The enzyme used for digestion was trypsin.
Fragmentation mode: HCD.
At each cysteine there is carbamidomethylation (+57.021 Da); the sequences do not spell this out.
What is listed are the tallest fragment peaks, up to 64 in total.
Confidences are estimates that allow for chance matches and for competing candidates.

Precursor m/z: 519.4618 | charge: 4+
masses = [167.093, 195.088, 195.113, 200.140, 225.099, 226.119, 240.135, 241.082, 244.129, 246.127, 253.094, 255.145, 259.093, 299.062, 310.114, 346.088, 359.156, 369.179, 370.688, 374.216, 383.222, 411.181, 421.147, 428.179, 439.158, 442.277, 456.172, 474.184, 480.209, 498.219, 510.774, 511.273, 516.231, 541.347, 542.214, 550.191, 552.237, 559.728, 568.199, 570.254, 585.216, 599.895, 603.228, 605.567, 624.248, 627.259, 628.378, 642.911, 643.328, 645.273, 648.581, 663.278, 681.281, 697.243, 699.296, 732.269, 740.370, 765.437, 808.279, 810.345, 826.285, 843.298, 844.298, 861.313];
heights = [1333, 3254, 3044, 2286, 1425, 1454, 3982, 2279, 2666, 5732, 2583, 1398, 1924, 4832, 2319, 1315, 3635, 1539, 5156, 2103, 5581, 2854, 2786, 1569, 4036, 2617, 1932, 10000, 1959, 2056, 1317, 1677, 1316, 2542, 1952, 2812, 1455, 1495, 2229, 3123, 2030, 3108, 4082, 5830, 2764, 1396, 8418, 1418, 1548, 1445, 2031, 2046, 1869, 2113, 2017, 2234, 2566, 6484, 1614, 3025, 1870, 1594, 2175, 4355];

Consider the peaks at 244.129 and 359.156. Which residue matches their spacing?
With a residue mass of 115.027, aspartate (D) matches the gap of 115.027.

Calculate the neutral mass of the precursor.
2073.818 Da, which is the difference m/z − 1.00728 multiplied by 4.

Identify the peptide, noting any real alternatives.
KDDDEEEKEEEEGHDEL
Conf.: very strong

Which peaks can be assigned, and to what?
b2-H2O = 226.119, b2 = 244.129, GHD internal = 310.114, DDD internal = 346.088, b3 = 359.156, EGHD internal = 439.158, b4-H2O = 456.172, b4 = 474.184, EEEK internal = 516.231, y5-H2O = 552.237, b9++ = 559.728, y5 = 570.254, b5-H2O = 585.216, b5 = 603.228, b15+++ = 605.567, b10++ = 624.248, b16+++ = 648.581, y11-H2O++ = 663.278, y6-H2O = 681.281, y6 = 699.296, b6 = 732.269, b7-H2O = 843.298, b7 = 861.313

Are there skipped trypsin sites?
Cleavage did not occur after K1 and K8; the total is 2.